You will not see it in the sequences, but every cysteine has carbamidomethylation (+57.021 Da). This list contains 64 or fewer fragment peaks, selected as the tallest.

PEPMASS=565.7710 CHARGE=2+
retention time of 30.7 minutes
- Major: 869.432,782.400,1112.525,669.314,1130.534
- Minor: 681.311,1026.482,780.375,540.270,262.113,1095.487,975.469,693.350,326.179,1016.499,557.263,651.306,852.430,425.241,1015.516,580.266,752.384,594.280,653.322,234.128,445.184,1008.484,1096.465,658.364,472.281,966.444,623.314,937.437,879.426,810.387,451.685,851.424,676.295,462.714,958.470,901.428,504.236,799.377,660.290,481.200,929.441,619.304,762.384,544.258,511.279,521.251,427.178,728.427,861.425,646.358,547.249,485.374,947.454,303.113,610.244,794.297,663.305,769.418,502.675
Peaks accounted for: y_3 = 326.18; y_5 = 540.27; y_6 = 669.31; y_7 = 782.40; y_8 = 869.43; y_9 = 1016.50; b_9(2+) = 521.25; y_6-18 = 651.31; y_8-18 = 851.42; b_8-18(2+) = 462.71; parent-17(2+) = 557.26; parent = 1130.53; internal-EDVH = 481.20
Top hit: NFSLEDVHVA
ID confidence: confident
PTMs: none
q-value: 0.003
Source protein: NAD-dependent epimerase/dehydratase domain-containing protein (PDIGIT_LOCUS12182, A0A9W4URJ1)
Position in protein: 158-167
Cleavage: one end was not made by the enzyme
Order taken from the database: D6-V7, H8-V9

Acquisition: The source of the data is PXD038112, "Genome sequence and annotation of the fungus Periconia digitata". Source species: Periconia digitata. The digestion used trypsin. Spectrometer: timsTOF Pro.